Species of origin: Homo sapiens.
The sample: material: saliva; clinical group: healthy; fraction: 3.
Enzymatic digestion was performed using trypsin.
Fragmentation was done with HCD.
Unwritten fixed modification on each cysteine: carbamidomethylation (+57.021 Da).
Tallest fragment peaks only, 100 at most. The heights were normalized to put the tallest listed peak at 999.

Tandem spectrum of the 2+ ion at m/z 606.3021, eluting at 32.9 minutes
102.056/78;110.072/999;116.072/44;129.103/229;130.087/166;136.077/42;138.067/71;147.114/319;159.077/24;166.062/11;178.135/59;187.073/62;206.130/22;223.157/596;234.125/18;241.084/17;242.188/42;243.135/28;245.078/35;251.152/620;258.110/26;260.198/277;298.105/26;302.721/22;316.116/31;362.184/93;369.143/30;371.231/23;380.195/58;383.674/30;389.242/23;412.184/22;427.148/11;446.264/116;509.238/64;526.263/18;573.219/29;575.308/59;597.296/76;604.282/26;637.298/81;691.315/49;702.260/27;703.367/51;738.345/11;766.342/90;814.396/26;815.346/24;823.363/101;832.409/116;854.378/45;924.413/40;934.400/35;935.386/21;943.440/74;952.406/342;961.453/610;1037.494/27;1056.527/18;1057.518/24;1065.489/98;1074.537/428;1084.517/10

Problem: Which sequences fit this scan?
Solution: HLEEQEGQ(deam)LK
Estimated probability: 99%
Competing matches: none in contention

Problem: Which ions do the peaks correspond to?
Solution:
* 102.056 = imm(E)
* 110.072 = imm(H)
* 129.103 = y1-H2O
* 130.087 = y1-NH3
* 147.114 = y1
* 159.077 = EG-CO internal
* 187.073 = EG internal
* 223.157 = a2
* 242.188 = y2-H2O
* 243.135 = LE internal
* 251.152 = b2
* 258.110 = EQ internal
* 260.198 = y2
* 298.105 = EGQ(deam)-H2O internal
* 316.116 = EGQ(deam) internal
* 362.184 = b3-H2O
* 371.231 = y3-H2O
* 380.195 = b3
* 383.674 = b6++
* 389.242 = y3
* 412.184 = b7++
* 446.264 = y4
* 509.238 = b4
* 575.308 = y5
* 597.296 = precursor-H2O++
* 637.298 = b5
* 703.367 = y6
* 738.345 = a6
* 766.342 = b6
* 814.396 = y7-H2O
* 823.363 = b7
* 832.409 = y7
* 924.413 = a8
* 934.400 = b8-H2O
* 935.386 = b8-NH3
* 943.440 = y8-H2O
* 952.406 = b8
* 961.453 = y8
* 1037.494 = a9
* 1056.527 = y9-H2O
* 1057.518 = y9-NH3
* 1065.489 = b9
* 1074.537 = y9